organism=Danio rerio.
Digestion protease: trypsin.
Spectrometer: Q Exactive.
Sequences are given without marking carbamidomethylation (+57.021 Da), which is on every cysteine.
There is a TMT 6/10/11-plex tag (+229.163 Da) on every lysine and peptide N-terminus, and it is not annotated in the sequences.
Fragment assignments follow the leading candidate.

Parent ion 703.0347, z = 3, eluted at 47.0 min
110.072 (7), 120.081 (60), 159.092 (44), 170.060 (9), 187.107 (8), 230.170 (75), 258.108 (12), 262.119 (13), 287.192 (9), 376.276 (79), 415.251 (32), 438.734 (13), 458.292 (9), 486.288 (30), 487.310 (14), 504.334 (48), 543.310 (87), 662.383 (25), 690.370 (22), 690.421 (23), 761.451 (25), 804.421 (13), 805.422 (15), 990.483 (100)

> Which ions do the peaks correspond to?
[(120.081, "imm F"), (159.092, "imm W"), (230.170, "cleaved tag"), (258.108, "internal-QE"), (262.119, "internal-FN"), (287.192, "b1"), (376.276, "y1"), (415.251, "b2"), (458.292, "a3"), (486.288, "b3"), (487.310, "y2-NH3"), (504.334, "y2"), (543.310, "b4"), (761.451, "y4"), (804.421, "b6"), (990.483, "b8")]

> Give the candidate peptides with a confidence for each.
GQAGFNADVQEAWQK (prob. 99%)

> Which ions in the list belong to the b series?
b1, b2, b3, b4, b6 and b8.

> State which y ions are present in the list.
y1, y2 and y4.